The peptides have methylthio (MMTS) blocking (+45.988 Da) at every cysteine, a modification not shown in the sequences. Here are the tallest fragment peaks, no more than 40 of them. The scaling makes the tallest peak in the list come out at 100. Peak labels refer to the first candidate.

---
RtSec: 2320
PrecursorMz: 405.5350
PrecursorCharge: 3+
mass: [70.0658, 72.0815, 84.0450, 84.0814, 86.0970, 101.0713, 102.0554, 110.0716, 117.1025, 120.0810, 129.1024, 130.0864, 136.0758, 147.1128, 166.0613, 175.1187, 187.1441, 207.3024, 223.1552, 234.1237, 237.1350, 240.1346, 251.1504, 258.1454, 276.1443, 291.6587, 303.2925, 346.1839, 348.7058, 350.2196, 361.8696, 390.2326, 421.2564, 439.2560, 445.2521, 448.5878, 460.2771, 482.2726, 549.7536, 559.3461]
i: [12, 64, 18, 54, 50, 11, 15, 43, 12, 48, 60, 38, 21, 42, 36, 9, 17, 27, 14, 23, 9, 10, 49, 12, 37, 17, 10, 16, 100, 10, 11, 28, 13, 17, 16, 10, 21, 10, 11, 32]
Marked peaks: 175.1187 = y1, 346.1839 = y3, 445.2521 = y4, 291.6587 = y5++, 549.7536 = y9-NH3++, 72.0815 = immonium V, 84.0450 = immonium E-H2O, 101.0713 = immonium Q, 102.0554 = immonium E, 110.0716 = immonium H, 120.0810 = immonium F
ID: VQEFEHVNGR
Estimated probability: 0.90
Chemical formula: C52H79N17O17
Calculated monoisotopic mass: 1213.5840 Da
Mass error: -0.7 ppm
Share of listed intensity explained: 25%
From protein: Chromodomain-helicase-DNA-binding protein 4 (Chd4, Q6PDQ2)
Residues: 1499-1508
Looks chimeric with: IHVALEK (2+, m/z 405.25): 147.1128 = y1, 251.1504 = b2, 350.2196 = b3, 421.2564 = b4, 460.2771 = y4, 559.3461 = y5

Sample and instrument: The sample was sourced from Mus musculus. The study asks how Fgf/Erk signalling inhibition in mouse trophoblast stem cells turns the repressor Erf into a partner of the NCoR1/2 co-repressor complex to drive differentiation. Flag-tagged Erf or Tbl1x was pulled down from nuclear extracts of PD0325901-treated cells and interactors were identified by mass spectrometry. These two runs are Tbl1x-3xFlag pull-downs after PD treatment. The sample: strain: TSGFP trophoblast stem cell line; material: trophoblast stem cells; genotype: Tbl1x-3xFlag overexpression; treatment: PD0325901; dose: 3 µM; extract: anti-FLAG co-immunoprecipitation of nuclear extract, on-bead digest; method: Q Exactive HF. The proteins were cleaved with trypsin. The fragments were produced by HCD.